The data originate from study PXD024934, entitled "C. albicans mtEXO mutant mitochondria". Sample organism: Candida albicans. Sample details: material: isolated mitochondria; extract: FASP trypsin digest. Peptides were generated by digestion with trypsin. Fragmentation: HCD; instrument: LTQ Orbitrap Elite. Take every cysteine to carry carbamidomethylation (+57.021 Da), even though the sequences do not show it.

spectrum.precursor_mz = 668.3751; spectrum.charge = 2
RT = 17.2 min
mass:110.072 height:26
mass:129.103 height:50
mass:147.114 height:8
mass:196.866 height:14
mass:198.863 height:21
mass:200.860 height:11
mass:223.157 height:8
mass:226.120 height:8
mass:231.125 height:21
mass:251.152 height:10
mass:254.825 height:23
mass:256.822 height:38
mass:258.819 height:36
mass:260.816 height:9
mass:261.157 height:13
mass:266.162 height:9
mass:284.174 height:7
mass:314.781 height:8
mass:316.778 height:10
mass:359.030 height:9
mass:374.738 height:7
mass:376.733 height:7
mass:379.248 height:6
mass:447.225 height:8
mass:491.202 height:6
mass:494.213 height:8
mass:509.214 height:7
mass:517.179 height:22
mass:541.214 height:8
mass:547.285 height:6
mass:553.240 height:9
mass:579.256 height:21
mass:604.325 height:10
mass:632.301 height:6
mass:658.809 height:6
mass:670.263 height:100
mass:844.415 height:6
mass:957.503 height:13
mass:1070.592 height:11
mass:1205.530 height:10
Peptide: KHIITTQTEHK - 0.99
Modifications: none | Calculated mass: 1334.7306 Da | Backbone bonds with an ion: 6 of 10 | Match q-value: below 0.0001 | Species: Candida albicans | Order not shown by the fragments: T5-E9
Peak annotations: 110.072: imm(H), 129.103: y1-H2O+, 147.114: y1+, 266.162: b2+, 284.174: y2+, 379.248: b3+, 604.325: y10++, 844.415: y7+, 957.503: y8+, 1070.592: y9+